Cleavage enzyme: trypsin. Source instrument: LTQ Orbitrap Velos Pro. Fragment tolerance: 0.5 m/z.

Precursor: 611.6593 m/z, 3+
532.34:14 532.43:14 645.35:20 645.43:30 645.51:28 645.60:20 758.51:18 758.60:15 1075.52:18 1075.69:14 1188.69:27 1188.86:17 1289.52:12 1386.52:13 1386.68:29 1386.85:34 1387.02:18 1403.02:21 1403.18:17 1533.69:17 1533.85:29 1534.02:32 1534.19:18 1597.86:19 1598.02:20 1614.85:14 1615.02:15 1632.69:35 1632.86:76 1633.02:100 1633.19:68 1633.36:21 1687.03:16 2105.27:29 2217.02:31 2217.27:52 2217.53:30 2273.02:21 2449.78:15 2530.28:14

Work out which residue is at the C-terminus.
Lysine, written K.

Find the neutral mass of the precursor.
1831.956 Da [(m/z − 1.00728) × 3].

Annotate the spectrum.
y5: 532.43
y7 +II: 758.51
y13: 1386.85
y14 +F: 1534.02
y15 +V: 1633.02
b10: 1075.52
b11 +I: 1188.69
b16: 1687.03
y15-18: 1615.02
b15-18: 1598.02
y6 or y12^2: 645.35

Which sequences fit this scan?
SIVFPEGESEIIQSVAK
Match confidence: confident

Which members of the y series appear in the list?
y5, y7, y13, y14 and y15.

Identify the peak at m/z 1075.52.
The signal at m/z 1075.52 corresponds to b10, namely the first 10 residues (SIVFPEGESE), charge 1+.

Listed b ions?
b10, b11 and b16.

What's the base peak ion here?
m/z 1633.02 represents y15, namely the last 15 residues (VFPEGESEIIQSVAK), charge 1+.